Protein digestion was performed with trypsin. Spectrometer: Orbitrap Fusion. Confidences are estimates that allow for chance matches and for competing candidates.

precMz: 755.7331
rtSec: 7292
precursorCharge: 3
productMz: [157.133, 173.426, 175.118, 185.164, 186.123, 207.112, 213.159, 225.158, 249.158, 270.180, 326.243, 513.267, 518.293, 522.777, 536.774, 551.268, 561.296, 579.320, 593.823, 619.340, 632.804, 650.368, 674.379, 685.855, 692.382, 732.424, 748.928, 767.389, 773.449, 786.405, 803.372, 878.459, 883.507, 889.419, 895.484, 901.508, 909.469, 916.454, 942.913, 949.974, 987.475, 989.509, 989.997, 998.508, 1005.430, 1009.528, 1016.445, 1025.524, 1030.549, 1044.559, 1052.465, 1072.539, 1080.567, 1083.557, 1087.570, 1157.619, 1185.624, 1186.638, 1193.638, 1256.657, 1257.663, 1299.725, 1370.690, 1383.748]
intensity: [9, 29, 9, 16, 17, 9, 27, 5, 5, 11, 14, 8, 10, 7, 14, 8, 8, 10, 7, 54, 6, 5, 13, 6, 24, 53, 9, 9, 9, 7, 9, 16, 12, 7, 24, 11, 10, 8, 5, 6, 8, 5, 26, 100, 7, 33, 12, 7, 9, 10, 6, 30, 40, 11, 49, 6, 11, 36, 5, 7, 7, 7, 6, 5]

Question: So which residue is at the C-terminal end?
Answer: That is arginine (R).

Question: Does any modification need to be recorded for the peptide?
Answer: No modifications to list.

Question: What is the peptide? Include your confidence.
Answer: VGIPEREQYIANYITTLER (99%)

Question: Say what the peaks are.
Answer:
- y1, 175.118
- y4, 518.293
- y5, 619.340
- y6, 732.424
- y7, 895.484
- y8, 1009.528
- y9, 1080.567
- y10, 1193.638
- y15++, 949.974
- y16++, 998.508
- y18++, 1083.557
- b3, 270.180
- b8, 909.469
- b9, 1072.539
- b9++, 536.774
- b10, 1185.624
- b11, 1256.657
- b12, 1370.690
- b12++, 685.855
- b13++, 767.389
- y7-NH3, 878.459
- y16-H2O++, 989.509
- y16-NH3++, 989.997
- b16-NH3++, 916.454
- b11 M+1, 1257.663

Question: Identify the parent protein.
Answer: Mannonate dehydratase (uxuA, A0AA41FCP2, Enterocloster citroniae), residues 75 to 93 (other genes whose proteins hold it: 1).

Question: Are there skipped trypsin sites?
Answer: The peptide has 1, after R6.

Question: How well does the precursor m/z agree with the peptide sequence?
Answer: A theoretical m/z of 755.7340 puts the error at -1.2 ppm.